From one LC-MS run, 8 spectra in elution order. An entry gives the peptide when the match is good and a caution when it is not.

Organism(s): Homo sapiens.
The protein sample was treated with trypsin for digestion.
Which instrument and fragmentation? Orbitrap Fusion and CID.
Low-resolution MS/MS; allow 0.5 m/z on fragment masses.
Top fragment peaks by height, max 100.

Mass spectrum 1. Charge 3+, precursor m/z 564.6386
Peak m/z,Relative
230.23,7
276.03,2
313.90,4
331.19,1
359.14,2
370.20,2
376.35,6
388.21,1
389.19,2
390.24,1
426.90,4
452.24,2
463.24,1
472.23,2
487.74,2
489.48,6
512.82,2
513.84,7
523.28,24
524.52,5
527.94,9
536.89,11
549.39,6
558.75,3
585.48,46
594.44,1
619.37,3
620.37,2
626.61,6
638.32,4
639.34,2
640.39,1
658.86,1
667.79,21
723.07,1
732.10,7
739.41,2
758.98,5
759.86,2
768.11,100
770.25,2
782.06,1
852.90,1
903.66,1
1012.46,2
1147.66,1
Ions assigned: y1 (376.35); y2 (523.28); y3 (638.32); y8++ (536.89); y10++ (667.79); b1 (359.14); b3 (619.37); b8++ (527.94); b9++ (585.48); parent-H2O+++ (558.75); y3 iso1 (639.34)
Possible identities:
- [+229.1629]-EFLVAGGEDFK[+229.1629] with a sodium ion in place of a proton (+21.982 Da); the site is not settled [probable, 90%]

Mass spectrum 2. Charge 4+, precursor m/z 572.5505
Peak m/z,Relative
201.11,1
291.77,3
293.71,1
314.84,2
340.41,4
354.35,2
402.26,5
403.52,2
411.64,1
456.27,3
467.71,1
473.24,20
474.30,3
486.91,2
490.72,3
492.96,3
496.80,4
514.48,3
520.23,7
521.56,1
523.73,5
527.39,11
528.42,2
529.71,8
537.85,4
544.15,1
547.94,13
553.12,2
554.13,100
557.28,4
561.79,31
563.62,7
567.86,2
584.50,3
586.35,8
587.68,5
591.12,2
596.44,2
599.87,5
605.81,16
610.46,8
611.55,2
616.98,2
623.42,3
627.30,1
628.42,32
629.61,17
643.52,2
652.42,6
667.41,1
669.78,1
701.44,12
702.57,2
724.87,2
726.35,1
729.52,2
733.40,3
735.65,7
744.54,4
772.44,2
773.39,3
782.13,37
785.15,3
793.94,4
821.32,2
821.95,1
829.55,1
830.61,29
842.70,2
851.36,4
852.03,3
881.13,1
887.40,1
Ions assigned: y3 (402.26); y4 (473.24); y5 (586.35); y6 (701.44); y9++ (492.96); y13++ (733.40); y14++ (782.13); y15++ (830.61); b3 (527.39); b4 (628.42); b10++ (652.42); b13++ (793.94); b4-H2O (610.46); y4 iso1 (474.30); b4-H2O iso1 (611.55); b4 iso1 (629.61); y6 iso1 (702.57)
Possible identities:
- [+229.1629]-ILATPPQEDAPSVDIANIR, carrying a calcium ion in place of two protons (+37.947 Da) at an undetermined site [probable, 90%]

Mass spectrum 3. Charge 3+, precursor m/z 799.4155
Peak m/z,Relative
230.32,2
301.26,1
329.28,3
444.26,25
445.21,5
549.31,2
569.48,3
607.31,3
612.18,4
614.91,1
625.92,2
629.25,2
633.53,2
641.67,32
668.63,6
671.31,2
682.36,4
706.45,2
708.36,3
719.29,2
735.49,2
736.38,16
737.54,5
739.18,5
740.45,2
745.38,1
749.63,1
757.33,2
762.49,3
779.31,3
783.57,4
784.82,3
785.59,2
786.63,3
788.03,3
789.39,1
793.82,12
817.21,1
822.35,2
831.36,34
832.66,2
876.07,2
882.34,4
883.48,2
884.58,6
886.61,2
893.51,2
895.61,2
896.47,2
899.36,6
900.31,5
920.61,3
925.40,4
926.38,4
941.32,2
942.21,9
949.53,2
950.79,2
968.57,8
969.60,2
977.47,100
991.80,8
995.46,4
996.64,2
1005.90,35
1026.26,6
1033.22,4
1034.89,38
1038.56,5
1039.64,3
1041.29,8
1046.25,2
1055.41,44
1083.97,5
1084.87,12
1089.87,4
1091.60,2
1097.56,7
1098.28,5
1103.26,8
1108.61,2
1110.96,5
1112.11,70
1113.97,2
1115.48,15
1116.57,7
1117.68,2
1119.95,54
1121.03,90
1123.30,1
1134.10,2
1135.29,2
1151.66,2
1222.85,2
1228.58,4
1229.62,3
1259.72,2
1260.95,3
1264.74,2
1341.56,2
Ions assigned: no ion series assigned
Possible identities: not identified

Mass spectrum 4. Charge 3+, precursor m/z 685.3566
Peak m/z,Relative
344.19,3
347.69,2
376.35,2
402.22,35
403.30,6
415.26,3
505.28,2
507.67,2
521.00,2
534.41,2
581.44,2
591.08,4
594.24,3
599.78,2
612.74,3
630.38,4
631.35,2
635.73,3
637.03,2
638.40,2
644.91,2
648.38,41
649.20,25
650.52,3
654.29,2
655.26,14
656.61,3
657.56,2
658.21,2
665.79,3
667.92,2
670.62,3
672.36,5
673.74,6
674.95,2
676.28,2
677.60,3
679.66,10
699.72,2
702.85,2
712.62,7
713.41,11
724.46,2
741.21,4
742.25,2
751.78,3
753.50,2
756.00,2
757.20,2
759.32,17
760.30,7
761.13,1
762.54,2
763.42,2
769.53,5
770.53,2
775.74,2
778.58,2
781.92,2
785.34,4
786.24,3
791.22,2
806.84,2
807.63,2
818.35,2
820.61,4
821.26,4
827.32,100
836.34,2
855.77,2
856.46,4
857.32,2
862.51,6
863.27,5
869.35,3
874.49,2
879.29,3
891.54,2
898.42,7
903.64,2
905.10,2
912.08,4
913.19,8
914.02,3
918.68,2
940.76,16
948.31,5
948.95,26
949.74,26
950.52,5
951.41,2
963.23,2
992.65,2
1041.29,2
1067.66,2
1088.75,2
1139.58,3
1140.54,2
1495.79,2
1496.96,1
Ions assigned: y4 (402.22); y6 (630.38); y7 (759.32); y14++ (820.61); b1 (344.19); b2 (415.26); b4 (672.36); b5 (785.34); b6 (898.42); b9++ (648.38); b11++ (769.53); b12++ (827.32); b13++ (862.51); b14++ (912.08); b15++ (940.76); y8-NH3 (879.29); b4-NH3 (655.26); parent-H2O+++ (679.66); y4 iso1 (403.30); y6 iso1 (631.35); y7 iso1 (760.30)
Possible identities:
- [+229.1629]-NAPC[+57.0215]ILFIDEIDAVGR, carrying a sodium ion in place of a proton (+21.982 Da) at an undetermined site [probable, 90%]

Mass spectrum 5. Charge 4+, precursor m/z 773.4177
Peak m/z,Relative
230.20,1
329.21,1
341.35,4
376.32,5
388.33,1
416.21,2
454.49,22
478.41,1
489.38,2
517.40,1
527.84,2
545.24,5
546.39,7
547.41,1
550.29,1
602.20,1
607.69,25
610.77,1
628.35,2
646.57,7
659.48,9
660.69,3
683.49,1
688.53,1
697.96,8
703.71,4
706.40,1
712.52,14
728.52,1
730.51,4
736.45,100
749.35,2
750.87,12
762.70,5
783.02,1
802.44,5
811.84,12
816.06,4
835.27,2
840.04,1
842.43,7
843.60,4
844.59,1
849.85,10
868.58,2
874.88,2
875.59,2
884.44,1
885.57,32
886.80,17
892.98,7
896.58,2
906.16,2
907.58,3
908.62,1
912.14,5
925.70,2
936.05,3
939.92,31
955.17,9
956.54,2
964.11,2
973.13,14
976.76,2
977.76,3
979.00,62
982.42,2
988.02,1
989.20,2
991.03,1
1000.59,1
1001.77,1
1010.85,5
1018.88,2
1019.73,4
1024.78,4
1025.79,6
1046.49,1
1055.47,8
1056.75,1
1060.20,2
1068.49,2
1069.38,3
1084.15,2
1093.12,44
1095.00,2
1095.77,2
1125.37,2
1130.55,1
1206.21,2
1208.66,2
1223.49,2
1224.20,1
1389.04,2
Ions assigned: no ion series assigned
Possible identities: no reliable match

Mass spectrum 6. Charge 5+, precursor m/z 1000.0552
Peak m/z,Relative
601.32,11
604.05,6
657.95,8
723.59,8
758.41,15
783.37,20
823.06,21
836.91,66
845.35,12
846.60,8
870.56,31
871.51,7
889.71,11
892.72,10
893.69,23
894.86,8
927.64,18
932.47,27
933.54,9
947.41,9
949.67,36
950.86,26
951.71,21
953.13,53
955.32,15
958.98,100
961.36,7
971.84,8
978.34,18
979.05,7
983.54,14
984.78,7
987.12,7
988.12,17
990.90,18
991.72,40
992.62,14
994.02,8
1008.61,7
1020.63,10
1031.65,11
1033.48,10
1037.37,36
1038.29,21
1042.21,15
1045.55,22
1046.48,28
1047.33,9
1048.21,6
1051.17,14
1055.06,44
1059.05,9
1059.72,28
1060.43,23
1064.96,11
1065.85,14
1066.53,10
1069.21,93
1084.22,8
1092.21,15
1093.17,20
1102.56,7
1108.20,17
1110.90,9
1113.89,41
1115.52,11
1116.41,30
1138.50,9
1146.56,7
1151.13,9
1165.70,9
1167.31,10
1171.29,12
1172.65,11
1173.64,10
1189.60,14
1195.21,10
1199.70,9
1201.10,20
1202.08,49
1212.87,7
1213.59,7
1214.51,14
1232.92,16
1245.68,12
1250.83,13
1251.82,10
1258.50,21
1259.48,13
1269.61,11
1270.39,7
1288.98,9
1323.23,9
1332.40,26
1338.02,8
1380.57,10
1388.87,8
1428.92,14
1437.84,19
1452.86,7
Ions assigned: no ion series assigned
Possible identities: unidentified

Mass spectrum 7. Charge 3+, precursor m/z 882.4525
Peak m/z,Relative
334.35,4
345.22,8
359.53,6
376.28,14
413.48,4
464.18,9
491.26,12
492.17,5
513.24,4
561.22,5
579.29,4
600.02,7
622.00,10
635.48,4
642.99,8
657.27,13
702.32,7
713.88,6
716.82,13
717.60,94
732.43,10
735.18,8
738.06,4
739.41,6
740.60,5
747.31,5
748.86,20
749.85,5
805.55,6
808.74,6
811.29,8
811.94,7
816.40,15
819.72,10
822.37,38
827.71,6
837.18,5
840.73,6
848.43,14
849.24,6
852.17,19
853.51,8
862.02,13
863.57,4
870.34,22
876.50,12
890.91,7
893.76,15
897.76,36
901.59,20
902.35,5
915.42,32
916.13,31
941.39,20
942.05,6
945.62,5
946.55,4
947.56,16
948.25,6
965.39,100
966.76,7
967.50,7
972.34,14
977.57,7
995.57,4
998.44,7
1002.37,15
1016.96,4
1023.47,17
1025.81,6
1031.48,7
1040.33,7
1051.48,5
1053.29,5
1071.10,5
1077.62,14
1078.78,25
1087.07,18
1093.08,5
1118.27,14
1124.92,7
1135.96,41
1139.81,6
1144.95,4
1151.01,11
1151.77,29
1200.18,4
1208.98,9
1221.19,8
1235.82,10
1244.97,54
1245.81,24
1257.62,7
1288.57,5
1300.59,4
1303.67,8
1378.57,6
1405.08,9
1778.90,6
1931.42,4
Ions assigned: y1 (376.28); y2 (491.26); y4 (739.41); y8++ (622.00); y10++ (735.18); y14++ (897.76); y15++ (941.39); y17++ (1077.62); y18++ (1151.01); b1 (345.22); b3 (579.29); b5 (852.17); b11++ (702.32); b12++ (738.06); b16++ (1002.37); b18++ (1135.96); b3-H2O (561.22); b4-H2O (747.31); a2 (464.18); parent-H2O+++ (876.50)
Possible identities:
- [+229.1629]-DFSWSPGGNIIAFWVPEDK[+229.1629] plus a sodium ion in place of a proton (+21.982 Da), site not determined [possible, 40%]

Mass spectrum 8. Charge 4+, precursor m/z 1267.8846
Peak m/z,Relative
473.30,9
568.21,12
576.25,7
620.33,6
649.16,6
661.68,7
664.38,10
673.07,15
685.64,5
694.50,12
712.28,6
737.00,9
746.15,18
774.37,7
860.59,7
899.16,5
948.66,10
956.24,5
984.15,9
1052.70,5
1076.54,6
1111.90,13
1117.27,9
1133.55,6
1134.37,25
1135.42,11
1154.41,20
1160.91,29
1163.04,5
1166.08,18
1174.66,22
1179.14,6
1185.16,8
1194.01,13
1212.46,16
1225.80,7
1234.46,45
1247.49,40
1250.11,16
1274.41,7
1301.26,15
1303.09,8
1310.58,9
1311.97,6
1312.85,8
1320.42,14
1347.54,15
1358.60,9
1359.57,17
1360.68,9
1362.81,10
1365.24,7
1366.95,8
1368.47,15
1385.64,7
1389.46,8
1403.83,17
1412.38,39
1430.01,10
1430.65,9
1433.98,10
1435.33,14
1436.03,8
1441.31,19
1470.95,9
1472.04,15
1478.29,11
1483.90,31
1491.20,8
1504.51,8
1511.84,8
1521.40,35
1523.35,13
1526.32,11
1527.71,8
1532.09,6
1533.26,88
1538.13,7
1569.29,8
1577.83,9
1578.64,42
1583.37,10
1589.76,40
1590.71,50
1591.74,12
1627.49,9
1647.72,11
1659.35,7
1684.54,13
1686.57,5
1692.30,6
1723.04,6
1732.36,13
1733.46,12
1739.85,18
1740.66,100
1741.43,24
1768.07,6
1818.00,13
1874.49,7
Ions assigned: y2 (473.30); y3 (620.33); y23++ (1470.95); y24++ (1521.40); y25++ (1577.83); y26++ (1627.49); y28++ (1739.85); y30++ (1818.00); y31++ (1874.49); y31+++ (1250.11); y35+++ (1412.38); b8 (1134.37); b9 (1320.42); b12 (1589.76); b13 (1686.57); b24++ (1472.04); b28-H2O++ (1692.30); y6 or y22+++ (948.66); y8 or y30+++ (1212.46); b8 iso1 (1135.42)
Possible identities:
- [+229.1629]-EAM[+15.9949]QQADDWLGVPQVITPEEIIHPDVDEHSVMTYLSQFPK[+229.1629] picked at isotope +1 [probable, 90%]
Explained intensity: 21%